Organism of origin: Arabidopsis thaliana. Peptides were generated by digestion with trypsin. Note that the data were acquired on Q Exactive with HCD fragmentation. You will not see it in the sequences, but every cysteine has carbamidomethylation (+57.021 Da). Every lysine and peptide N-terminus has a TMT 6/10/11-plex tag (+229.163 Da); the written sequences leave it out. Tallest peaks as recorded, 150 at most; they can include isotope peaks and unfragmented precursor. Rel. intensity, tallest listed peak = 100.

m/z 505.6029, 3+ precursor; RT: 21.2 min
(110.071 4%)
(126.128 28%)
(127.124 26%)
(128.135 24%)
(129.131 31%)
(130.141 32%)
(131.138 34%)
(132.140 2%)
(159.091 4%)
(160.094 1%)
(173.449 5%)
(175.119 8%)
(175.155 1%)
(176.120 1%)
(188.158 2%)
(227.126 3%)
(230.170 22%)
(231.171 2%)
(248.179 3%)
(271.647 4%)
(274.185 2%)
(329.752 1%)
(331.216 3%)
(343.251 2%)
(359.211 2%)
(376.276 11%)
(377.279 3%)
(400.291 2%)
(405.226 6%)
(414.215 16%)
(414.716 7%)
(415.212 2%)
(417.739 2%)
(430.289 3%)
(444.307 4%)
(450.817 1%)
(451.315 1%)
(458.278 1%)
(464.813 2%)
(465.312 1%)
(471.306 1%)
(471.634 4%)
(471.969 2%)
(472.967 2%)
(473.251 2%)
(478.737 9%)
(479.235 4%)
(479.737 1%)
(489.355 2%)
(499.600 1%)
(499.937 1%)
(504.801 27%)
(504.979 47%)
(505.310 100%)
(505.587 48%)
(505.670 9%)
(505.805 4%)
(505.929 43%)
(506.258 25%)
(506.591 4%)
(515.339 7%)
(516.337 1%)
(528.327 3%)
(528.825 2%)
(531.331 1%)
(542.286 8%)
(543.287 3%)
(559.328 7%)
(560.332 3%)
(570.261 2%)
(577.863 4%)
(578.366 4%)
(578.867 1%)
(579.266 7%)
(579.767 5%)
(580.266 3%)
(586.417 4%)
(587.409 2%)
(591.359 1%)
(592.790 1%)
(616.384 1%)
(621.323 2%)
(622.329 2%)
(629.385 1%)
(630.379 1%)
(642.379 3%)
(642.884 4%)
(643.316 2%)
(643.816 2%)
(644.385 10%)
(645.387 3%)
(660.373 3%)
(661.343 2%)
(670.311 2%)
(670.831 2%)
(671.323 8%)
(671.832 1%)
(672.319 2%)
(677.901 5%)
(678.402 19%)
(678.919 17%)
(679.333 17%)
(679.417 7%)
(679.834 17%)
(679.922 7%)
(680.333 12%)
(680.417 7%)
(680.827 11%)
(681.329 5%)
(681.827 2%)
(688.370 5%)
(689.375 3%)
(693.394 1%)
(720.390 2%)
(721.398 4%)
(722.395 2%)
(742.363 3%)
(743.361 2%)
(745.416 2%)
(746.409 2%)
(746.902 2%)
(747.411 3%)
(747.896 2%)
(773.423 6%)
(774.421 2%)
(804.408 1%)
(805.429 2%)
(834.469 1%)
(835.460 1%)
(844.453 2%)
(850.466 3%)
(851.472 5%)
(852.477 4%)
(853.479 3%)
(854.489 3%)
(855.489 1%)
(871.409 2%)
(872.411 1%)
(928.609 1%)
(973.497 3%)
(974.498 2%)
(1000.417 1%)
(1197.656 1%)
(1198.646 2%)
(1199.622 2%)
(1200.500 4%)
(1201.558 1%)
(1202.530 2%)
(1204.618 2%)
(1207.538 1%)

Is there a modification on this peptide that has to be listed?
Modifications to report: none.

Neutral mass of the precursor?
Subtract 1.00728 from the m/z and multiply the result by 3: 1513.787 Da.

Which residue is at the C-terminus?
Arginine (R)

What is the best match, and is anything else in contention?
ITAEEAEHMVR [0.90]

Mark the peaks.
110.071 = imm(H), 126.128 = tag reporter, 127.124 = tag reporter, 128.135 = tag reporter, 129.131 = tag reporter, 130.141 = tag reporter, 131.138 = tag reporter, 132.140 = tag reporter 13C, 175.119 = y1, 176.120 = y1 13C, 230.170 = cleaved tag, 231.171 = cleaved tag 13C, 271.647 = y4²⁺, 274.185 = y2, 343.251 = b1, 405.226 = y3, 444.307 = b2, 499.600 = precursor-H2O³⁺, 499.937 = precursor-H2O³⁺ 13C, 515.339 = b3, 542.286 = y4, 543.287 = y4 13C, 616.384 = a4, 644.385 = b4, 645.387 = b4 13C, 670.831 = b10²⁺, 671.323 = y5, 742.363 = y6, 743.361 = y6 13C, 773.423 = b5, 774.421 = b5 13C, 844.453 = b6, 871.409 = y7, 872.411 = y7 13C, 973.497 = b7, 974.498 = b7 13C

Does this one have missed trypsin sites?
No site was missed.

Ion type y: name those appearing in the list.
y1, y2, y3, y4, y5, y6 and y7.

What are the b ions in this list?
b1, b2, b3, b4, b5, b6, b7 and b10.